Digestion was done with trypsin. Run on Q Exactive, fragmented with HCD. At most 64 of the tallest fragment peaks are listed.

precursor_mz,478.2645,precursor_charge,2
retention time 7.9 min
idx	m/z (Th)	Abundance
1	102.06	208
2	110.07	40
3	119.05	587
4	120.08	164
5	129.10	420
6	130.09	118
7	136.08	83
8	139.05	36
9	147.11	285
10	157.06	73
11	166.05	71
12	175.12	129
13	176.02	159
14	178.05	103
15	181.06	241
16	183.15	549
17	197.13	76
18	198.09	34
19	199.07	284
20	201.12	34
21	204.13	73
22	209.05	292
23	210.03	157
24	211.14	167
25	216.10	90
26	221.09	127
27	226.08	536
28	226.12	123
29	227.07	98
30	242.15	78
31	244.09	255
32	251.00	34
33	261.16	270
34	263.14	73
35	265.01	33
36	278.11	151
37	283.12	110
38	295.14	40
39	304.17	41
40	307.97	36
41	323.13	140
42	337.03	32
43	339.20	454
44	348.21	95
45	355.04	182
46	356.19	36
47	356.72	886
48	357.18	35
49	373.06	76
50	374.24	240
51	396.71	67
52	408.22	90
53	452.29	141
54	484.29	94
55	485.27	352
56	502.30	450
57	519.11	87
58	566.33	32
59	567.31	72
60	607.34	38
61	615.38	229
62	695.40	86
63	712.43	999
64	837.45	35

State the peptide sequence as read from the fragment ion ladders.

The precursor at m/z 478.2645, charge 2+, has a neutral mass of 954.514 Da.

For the y series, read from the C-terminus and start from water plus a proton (19.018):
y1 147.11: +128.09 = K
y2 261.16: +114.05 = N
y3 374.24: +113.08 = L/I
y4 502.30: +128.06 = Q
y5 615.38: +113.08 = L/I
y6 712.43: +97.05 = P
How far from the last y ion to MH+? 243.09 = tentatively D + Q, or E + N, or G + W, order unknown

That gives [243.09 Da]PLQLNK; these steps do not settle the rest. I and L are not distinguished.

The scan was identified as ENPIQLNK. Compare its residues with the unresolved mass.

EN accounts for the 243.09 gap (calc. 243.086).
Total: 954.513 Da calculated, 954.514 Da from the precursor.

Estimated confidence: 0.99
Assignments: 147.11 = y1, 261.16 = y2, 374.24 = y3, 502.30 = y4, 615.38 = y5, 712.43 = y6, 356.72 = y6++, 244.09 = b2, 129.10 = y1-H2O, 130.09 = y1-NH3, 484.29 = y4-H2O, 485.27 = y4-NH3, 695.40 = y6-NH3, 348.21 = y6-NH3++, 226.08 = b2-H2O, 227.07 = b2-NH3, 323.13 = b3-H2O, 102.06 = a1, 216.10 = a2, 183.15 = internal PI-CO, 211.14 = internal PI, 242.15 = internal IQ, 339.20 = internal PIQ, 356.19 = internal QLN, 452.29 = internal PIQL, 566.33 = internal PIQLN